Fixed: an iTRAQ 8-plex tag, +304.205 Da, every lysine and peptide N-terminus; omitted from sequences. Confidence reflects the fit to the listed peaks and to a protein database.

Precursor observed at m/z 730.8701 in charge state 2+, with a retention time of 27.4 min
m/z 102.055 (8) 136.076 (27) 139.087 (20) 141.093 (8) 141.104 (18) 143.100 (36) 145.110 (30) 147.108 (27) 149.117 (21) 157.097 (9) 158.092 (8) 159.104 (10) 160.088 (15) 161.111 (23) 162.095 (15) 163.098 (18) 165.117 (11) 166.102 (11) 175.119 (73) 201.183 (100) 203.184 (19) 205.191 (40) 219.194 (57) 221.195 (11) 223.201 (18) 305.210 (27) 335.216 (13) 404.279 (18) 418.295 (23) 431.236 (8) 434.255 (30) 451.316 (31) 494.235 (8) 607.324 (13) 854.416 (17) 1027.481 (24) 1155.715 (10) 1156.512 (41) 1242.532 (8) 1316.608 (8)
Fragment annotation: 175.119 [y1], 494.235 [y4], 607.324 [y5], 1027.481 [y9], 434.255 [b1], 854.416 [b5], 158.092 [y1-NH3], 102.055 [E immonium], 305.210 [cleaved tag]
Suggested sequence: EGSFEIFGDR
Probability correct: 0.90
Mods: only the fixed ones; Explained intensity: 23%; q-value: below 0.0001; Residues whose order the peaks leave open: G2-E5, F7-D9

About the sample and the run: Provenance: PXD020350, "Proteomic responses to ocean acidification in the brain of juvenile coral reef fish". Biological source: Acanthochromis polyacanthus. Sample conditions: material: whole brain; time: juvenile, 5 weeks old; extract: protein, tryptic peptides, SCX fractionated; mixed channels: control and elevated CO2 (short-term, long-term, inter-generational) for sensitive and tolerant parental phenotypes. Proteins were proteolysed with trypsin. The instrument in this experiment was Q Exactive HF.